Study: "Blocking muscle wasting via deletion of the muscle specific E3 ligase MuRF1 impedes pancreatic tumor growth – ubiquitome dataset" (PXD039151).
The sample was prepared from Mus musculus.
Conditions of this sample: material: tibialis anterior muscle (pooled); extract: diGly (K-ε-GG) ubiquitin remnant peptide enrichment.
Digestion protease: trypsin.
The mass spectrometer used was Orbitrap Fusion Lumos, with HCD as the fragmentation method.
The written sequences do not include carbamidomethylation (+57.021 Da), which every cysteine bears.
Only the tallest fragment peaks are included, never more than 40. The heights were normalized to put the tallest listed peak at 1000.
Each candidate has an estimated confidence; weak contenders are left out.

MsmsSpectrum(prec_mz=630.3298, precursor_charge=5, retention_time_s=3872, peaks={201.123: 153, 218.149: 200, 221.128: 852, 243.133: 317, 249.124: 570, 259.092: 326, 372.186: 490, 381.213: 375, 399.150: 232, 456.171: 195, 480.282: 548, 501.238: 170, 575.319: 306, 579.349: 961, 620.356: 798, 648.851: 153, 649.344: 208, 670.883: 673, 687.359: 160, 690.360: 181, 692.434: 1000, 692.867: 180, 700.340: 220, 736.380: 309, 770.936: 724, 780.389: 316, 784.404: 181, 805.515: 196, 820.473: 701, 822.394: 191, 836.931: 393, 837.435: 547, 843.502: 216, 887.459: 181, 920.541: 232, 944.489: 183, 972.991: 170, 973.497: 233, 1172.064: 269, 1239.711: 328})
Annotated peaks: 218.15 y2 +AK | 381.21 y3 +Y | 480.28 y4 +V | 579.35 y5 +V | 692.43 y6 +L | 805.52 y7 +I | 920.54 y8 +D | 700.34 b6 | 687.36 b12^2+ | 780.39 b13^2+ +W | 836.93 b14^2+ +I | 887.46 b15^2+ +T | 944.49 b16^2+ +N | 972.99 b17^2+ +G | 1172.06 b21^2+ | 201.12 y2-NH3 | 399.15 int PDAD | 837.44 b14^2+ isotope | 973.50 b17^2+ isotope
Match: KGDHYVLNGNKFWITNGPDADILVVYAK
ID confidence: 0.99
Modifications: none; Chemical formula: C146H219N37O41; Precursor error: -2.0 ppm; Explained intensity: 45%; Species: Mus musculus; Observed mass: 3146.613 Da